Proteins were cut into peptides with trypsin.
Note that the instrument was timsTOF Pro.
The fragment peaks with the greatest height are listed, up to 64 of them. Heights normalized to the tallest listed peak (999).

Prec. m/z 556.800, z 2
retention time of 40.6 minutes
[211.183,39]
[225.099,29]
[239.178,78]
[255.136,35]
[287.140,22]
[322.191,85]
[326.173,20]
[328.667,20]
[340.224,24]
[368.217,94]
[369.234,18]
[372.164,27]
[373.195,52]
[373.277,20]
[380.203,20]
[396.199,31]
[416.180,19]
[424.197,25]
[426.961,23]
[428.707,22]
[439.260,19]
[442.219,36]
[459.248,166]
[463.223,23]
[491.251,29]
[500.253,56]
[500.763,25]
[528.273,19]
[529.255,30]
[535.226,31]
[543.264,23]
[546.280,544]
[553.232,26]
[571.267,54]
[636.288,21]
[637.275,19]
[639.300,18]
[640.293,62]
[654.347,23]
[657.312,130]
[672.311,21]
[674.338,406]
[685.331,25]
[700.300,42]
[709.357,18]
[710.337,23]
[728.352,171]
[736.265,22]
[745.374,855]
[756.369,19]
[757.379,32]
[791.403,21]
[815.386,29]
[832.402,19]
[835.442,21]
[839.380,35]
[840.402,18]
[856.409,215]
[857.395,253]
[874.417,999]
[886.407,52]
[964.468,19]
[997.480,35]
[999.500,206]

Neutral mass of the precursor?
Taking the proton mass 1.00728 off the m/z and then multiplying by 2 gives 1111.585 Da.

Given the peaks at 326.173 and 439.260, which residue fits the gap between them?
Difference 113.087, in line with leucine or isoleucine (L/I) (residue mass 113.084).

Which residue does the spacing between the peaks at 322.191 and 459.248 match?
The gap is 137.057, which matches histidine (H), residue mass 137.059.

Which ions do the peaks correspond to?
322.191 y2 | 459.248 y3 | 674.338 y5 | 999.500 y8 | 500.253 y8++ | 326.173 b3 | 439.260 b4 | 654.347 b6 | 791.403 b7 | 396.199 b7++ | 442.219 y3-NH3 | 543.264 y4-NH3 | 657.312 y5-NH3 | 328.667 y5-H2O++ | 491.251 y8-H2O++

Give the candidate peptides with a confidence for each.
LPDLNTHFR
ID confidence: 0.95

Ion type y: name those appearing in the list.
y2, y3, y5 and y8.